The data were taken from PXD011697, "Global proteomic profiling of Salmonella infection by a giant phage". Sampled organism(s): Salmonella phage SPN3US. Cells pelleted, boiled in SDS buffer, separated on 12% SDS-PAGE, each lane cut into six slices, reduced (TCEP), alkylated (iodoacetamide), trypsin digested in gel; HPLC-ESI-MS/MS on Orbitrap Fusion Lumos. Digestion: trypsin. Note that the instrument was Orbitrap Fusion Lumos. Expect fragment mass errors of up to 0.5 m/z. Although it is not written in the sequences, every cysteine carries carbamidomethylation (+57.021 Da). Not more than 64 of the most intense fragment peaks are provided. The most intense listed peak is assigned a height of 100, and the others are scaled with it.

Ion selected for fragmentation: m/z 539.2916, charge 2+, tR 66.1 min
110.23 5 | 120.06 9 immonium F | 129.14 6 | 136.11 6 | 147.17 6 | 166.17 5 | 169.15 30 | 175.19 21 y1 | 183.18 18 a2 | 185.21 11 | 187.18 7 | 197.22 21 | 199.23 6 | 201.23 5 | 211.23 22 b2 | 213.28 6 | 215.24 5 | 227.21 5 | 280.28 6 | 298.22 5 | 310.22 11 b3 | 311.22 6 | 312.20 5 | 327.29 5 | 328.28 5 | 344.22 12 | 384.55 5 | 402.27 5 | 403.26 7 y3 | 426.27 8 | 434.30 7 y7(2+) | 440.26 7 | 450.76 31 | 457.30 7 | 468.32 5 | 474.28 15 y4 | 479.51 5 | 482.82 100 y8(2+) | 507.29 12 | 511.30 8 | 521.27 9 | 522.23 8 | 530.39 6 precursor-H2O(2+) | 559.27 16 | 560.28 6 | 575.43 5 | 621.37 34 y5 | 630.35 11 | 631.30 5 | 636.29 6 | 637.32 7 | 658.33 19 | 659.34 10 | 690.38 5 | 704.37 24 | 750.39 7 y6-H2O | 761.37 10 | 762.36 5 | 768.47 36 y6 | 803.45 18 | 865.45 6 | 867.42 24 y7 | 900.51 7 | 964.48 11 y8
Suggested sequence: LPVM[+15.9949]FAIDR
Confidence: secure, 99%
Molecular formula: C49H80N12O13S | Backbone bonds with an ion: 7 of 8 | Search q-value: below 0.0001 | Measured neutral mass: 1076.569 Da | Order taken from the database: I7-D8